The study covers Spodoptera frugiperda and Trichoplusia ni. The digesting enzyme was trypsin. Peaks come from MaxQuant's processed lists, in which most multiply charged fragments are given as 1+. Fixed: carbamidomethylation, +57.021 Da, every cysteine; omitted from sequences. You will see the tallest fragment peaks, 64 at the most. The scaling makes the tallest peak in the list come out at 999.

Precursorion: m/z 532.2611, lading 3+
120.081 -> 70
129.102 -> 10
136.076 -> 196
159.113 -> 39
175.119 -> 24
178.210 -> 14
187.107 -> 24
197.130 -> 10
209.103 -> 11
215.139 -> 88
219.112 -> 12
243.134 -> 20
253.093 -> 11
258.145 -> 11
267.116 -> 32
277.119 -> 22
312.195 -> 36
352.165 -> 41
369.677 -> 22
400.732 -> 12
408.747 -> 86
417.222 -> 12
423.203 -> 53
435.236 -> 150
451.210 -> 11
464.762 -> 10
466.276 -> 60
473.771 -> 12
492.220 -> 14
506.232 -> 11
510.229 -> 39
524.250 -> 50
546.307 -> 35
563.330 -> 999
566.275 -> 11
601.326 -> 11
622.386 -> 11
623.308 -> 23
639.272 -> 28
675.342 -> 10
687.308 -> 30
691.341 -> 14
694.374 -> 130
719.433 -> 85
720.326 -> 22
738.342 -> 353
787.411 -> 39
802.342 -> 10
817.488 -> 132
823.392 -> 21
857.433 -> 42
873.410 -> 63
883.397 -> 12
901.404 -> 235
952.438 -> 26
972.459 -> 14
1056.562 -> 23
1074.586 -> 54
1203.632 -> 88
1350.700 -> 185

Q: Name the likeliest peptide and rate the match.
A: VDHASLDYMPYRK, 0.99

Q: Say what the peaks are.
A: y3 = 466.276, y4 = 563.330, y5 = 694.374, y6 = 857.433, y7 = 972.459, b3 = 352.165, b4 = 423.203, b5 = 510.229, b6 = 623.308, b7 = 738.342, b7 2+ = 369.677, b8 = 901.404, b8 2+ = 451.210, y1-H2O = 129.102, y4-NH3 = 546.307, b5-H2O = 492.220, b7-H2O = 720.326, b8-H2O = 883.397, a2 = 187.107, a8 = 873.410, internal HA = 209.103, internal DH = 253.093, internal PYR = 417.222, imm(Y) = 136.076